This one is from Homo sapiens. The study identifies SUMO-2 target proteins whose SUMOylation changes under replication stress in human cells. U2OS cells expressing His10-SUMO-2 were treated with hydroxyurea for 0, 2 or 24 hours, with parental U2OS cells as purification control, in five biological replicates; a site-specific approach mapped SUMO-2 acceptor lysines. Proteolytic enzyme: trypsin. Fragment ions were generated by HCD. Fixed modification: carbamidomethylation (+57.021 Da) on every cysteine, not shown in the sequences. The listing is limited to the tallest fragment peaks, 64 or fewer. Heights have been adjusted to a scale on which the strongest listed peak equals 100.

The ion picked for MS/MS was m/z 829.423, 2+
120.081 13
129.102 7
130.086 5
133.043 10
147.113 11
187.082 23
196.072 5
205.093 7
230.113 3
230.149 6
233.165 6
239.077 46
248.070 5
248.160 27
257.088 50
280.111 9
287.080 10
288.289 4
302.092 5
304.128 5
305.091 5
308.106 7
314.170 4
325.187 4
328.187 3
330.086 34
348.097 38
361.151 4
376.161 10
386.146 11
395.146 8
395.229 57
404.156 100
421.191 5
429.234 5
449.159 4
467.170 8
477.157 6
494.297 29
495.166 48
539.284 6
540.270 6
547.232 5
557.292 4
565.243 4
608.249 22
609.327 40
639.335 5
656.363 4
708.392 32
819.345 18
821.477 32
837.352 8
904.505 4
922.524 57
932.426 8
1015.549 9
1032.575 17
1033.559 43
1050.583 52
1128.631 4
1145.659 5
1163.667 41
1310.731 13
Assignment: (+43.01)-GSCFIQTLVDVFTK
Match confidence: 0.90
Share of listed intensity explained: 68%
Species: Homo sapiens
Precursor neutral mass: 1656.831 Da
Order not fixed by the main ion series: G1-C3
Ions assigned:
120.081 13 imm F
129.102 7 y1-H2O
130.086 5 y1-NH3
133.043 10 imm C(cam)
147.113 11 y1
187.082 23 unassigned
196.072 5 unassigned
205.093 7 unassigned
230.113 3 int QT
230.149 6 y2-H2O
233.165 6 unassigned
239.077 46 unassigned
248.070 5 int SC
248.160 27 y2
257.088 50 unassigned
280.111 9 int CF-CO
287.080 10 unassigned
288.289 4 unassigned
302.092 5 unassigned
304.128 5 unassigned
305.091 5 unassigned
308.106 7 int CF
314.170 4 int VDV
325.187 4 unassigned
328.187 3 int LVD
330.086 34 b3-H2O
348.097 38 b3
361.151 4 unassigned
376.161 10 unassigned
386.146 11 unassigned
395.146 8 unassigned
395.229 57 y3
404.156 100 unassigned
421.191 5 int CFI
429.234 5 int TLVD
449.159 4 unassigned
467.170 8 a4
477.157 6 b4-H2O
494.297 29 y4
495.166 48 b4
539.284 6 unassigned
540.270 6 unassigned
547.232 5 unassigned
557.292 4 unassigned
565.243 4 unassigned
608.249 22 b5
609.327 40 y5
639.335 5 unassigned
656.363 4 unassigned
708.392 32 y6
819.345 18 b7-H2O
821.477 32 y7
837.352 8 b7
904.505 4 y8-H2O
922.524 57 y8
932.426 8 b8-H2O
1015.549 9 unassigned
1032.575 17 y9-H2O
1033.559 43 y9-NH3
1050.583 52 y9
1128.631 4 unassigned
1145.659 5 y10-H2O
1163.667 41 y10
1310.731 13 y11